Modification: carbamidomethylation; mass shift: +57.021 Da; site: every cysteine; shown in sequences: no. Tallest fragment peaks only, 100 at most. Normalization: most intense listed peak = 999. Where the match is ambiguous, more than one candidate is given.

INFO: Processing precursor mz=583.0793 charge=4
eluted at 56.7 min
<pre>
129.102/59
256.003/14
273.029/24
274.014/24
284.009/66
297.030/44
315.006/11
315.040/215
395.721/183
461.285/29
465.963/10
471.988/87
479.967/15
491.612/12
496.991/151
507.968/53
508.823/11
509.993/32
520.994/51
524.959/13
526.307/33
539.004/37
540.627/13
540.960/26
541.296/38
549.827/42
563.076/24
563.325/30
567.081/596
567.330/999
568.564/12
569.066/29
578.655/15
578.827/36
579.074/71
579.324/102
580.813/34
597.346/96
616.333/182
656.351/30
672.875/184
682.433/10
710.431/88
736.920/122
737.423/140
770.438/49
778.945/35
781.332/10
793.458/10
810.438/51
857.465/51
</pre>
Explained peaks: 395.721 -> y6++; 491.612 -> y12+++; 526.307 -> b5; 540.627 -> y13+++; 549.827 -> b10++; 567.081 -> p-CH4SO++++; 567.330 -> p-CH4SO++++ 13C; 578.827 -> p-NH3++++; 579.074 -> p-NH3++++ 13C; 579.324 -> p-NH3++++ 13C2; 580.813 -> y9++; 597.346 -> b6; 616.333 -> y10++; 672.875 -> y11++; 682.433 -> a7; 710.431 -> b7; 736.920 -> y12++; 737.423 -> y12++ 13C; 770.438 -> b14++; 810.438 -> y13++; 857.465 -> b8
Peptide matches:
1. IRANAALM(+15.99)KLAQLETRIMNR - 90%
Calculated mass: 2328.2882 Da; Error: -0.1 ppm; Share of listed intensity explained: 72%; Backbone bonds with an ion: 8 of 19; Source protein: Uncharacterized protein C19orf44 (C19orf44, Q9H6X5); Species: Homo sapiens; Observed mass: 2328.288 Da

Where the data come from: Biological source: Homo sapiens. The digest was prepared with trypsin. The fragments were produced by HCD.